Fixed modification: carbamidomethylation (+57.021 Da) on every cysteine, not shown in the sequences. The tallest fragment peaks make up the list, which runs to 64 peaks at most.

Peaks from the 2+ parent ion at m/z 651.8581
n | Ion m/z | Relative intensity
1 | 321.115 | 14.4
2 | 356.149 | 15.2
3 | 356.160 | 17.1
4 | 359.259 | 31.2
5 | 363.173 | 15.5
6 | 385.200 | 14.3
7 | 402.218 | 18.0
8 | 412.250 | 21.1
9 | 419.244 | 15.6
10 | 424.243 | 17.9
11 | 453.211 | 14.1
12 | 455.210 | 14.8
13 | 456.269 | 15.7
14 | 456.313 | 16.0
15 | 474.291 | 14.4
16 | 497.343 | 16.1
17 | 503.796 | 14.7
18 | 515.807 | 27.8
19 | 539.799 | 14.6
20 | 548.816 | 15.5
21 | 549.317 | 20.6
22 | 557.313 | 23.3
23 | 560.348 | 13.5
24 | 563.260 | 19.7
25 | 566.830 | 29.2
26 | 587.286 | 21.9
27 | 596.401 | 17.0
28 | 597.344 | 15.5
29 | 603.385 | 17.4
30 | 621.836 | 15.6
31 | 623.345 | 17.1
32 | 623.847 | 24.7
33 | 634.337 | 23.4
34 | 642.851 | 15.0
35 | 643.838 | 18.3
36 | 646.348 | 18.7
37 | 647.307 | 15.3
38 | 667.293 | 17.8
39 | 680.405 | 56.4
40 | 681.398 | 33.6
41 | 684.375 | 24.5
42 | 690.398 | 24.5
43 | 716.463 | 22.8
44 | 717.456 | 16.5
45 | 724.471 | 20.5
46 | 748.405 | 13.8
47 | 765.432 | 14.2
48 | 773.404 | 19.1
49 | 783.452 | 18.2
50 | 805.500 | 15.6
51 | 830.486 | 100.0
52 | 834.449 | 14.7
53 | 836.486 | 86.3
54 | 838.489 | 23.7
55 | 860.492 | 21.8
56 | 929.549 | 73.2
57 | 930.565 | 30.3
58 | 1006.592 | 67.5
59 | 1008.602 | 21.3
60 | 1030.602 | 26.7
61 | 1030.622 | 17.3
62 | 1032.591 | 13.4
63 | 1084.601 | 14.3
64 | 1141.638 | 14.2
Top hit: GNTTVDIKDLVK
Match confidence: 99%
Modifications: none | Explained intensity: 26% | Bond coverage: 6 of 11 | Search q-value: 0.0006 | Observed mass: 1301.702 Da | Residues the ladder does not order: N2-T3, D6-K8, L10-K12
Peak annotations: 830.486 -> y7; 929.549 -> y8; 359.259 -> y3; 515.807 -> y9^2; 623.847 -> y11^2+i; 557.313 -> y10-H2O^2; 1030.622 -> y9; 356.160 -> b4-H2O; 623.345 -> y11^2; 456.269 -> y4-H2O; 642.851 -> precursor-H2O^2; 455.210 -> b5-H2O; 474.291 -> y4

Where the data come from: Conditions of this sample: organism: Macaca fascicularis; material: sperm. Digestion protease: trypsin. Instrument: timsTOF Pro.